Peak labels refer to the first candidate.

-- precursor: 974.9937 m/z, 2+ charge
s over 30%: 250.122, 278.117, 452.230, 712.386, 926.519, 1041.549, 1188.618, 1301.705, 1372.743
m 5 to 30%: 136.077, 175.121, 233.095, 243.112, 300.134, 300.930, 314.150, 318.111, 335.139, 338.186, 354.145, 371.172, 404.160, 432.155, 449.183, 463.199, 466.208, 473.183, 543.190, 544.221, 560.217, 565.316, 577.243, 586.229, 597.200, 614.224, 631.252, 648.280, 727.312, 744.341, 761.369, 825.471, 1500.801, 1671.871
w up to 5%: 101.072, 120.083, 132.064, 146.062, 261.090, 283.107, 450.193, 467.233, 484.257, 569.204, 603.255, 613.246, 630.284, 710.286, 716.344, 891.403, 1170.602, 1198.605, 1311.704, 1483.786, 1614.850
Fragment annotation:
175.121	y1 +R
338.186	y2 +Y
452.230	y3 +N
565.316	y4 +L
712.386	y5 +F
825.471	y6 +L
926.519	y7 +T
1041.549	y8 +D
1188.618	y9 +F
1301.705	y10 +L
1372.743	y11 +A
1500.801	y12 +Q
1614.850	y13 +N
1671.871	y14 +G
278.117	b2 +NY
335.139	b3 +G
449.183	b4 +N
577.243	b5 +Q
648.280	b6 +A
761.369	b7 +L
1170.602	y9-H2O
1483.786	y12-NH3
261.090	b2-NH3
318.111	b3-NH3
432.155	b4-NH3
560.217	b5-NH3
631.252	b6-NH3
744.341	b7-NH3
891.403	b8-NH3
250.122	a2
243.112	internal NQ
300.134	internal GNQ
314.150	internal NQA
371.172	internal GNQA
463.199	internal YGNQ
101.072	imm Q
120.083	imm F
136.077	imm Y
Leading candidate: NYGNQALFDTLFLNYR (99%)
Precursor error: +12.8 ppm | Explained intensity: 84%

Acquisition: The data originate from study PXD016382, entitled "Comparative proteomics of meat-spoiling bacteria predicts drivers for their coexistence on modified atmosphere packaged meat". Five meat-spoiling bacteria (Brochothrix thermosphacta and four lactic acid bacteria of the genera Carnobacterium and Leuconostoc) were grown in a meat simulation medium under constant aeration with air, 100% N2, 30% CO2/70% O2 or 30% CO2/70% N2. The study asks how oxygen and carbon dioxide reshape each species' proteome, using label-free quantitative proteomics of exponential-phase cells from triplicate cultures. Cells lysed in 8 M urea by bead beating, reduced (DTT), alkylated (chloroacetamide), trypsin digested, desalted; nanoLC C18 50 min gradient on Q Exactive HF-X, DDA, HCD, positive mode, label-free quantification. Experimental condition: material: bacterial cells; medium: meat simulation medium; time: exponential growth phase. For digestion, trypsin was used. Fragmentation by HCD; spectra measured on Q Exactive HF-X.